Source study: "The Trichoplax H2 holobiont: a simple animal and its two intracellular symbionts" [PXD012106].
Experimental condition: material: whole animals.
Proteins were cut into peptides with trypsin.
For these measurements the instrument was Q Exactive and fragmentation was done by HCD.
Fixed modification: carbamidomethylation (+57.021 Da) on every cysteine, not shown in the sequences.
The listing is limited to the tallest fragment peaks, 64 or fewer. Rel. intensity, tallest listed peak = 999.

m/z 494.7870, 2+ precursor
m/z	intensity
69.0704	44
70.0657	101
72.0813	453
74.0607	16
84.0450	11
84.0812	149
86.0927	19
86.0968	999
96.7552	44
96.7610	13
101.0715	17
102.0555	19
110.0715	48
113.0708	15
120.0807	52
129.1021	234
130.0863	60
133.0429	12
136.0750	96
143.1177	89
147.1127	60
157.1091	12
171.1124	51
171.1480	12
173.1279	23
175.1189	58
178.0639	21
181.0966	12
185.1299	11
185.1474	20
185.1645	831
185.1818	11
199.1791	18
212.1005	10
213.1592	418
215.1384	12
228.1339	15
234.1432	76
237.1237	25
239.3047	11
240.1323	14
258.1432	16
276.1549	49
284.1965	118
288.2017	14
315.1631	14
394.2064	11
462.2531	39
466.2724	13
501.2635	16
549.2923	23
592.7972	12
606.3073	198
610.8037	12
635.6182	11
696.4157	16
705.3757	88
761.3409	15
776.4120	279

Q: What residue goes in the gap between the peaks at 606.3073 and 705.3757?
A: Gap 99.0684: valine (V), residue mass 99.0684.

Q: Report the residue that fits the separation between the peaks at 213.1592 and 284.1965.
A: For a gap of 71.0373, the match is alanine (A), with residue mass 71.0371.

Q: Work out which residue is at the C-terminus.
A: Lysine, written K.

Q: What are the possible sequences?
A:
#1 IVAVGSSVEK	high

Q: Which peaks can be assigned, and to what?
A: immonium L/I at 86.0968, a2 at 185.1645, immonium V at 72.0813, b2 at 213.1592, y8 at 776.4120, y1-H2O at 129.1021, y6 at 606.3073, immonium K-NH3 at 84.0812, b3 at 284.1965, internal VA-CO at 143.1177, y7 at 705.3757, y1 at 147.1127, y1-NH3 at 130.0863, internal VA at 171.1124, y2 at 276.1549, y4 at 462.2531, immonium E at 102.0555, y2-H2O at 258.1432, internal AVG at 228.1339, internal AVGS at 315.1631, immonium E-H2O at 84.0450